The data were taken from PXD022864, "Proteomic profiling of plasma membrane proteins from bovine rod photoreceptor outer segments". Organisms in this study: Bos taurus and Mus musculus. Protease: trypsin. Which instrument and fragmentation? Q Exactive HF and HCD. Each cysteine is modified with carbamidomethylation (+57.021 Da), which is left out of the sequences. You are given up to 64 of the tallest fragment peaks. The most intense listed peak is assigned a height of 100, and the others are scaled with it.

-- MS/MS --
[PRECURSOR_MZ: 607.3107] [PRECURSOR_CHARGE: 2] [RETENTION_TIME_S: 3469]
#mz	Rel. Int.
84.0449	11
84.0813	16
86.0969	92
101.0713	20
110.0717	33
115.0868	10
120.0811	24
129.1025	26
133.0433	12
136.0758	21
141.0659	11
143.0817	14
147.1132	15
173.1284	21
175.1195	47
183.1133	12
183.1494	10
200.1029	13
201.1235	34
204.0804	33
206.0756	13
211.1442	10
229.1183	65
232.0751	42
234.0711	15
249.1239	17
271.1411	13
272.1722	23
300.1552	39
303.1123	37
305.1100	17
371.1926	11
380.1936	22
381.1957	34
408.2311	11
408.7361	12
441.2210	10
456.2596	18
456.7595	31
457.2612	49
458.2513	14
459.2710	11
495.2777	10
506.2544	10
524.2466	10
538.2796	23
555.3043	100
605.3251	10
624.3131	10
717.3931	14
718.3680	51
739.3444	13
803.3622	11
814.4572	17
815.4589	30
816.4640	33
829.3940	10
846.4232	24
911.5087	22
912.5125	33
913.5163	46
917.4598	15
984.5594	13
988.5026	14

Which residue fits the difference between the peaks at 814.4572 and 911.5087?
The separation is 97.0515, consistent with proline (P) at residue mass 97.0528.

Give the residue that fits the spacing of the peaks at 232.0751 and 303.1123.
The interval measures 71.0372 and matches alanine (A), residue mass 71.0371.

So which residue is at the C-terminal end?
The residue is arginine (R).

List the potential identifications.
CAAPPLVGWSR
Confidence: 99%

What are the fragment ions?
86.0969 -> imm(L/I); 133.0433 -> a1; 175.1195 -> y1; 204.0804 -> a2; 232.0751 -> b2; 303.1123 -> b3; 456.2596 -> y8 2+; 814.4572 -> y7; 911.5087 -> y8

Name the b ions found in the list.
b2 and b3.

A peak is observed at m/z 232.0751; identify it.
Assignment for m/z 232.0751: b2, i.e. the first 2 residues (CA), charge 1+.

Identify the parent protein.
Rhodopsin (RHO, P02699, Bos taurus), residues 167 to 177 (not unique: other genes encoding it, 1).

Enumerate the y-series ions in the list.
y1, y7 and y8.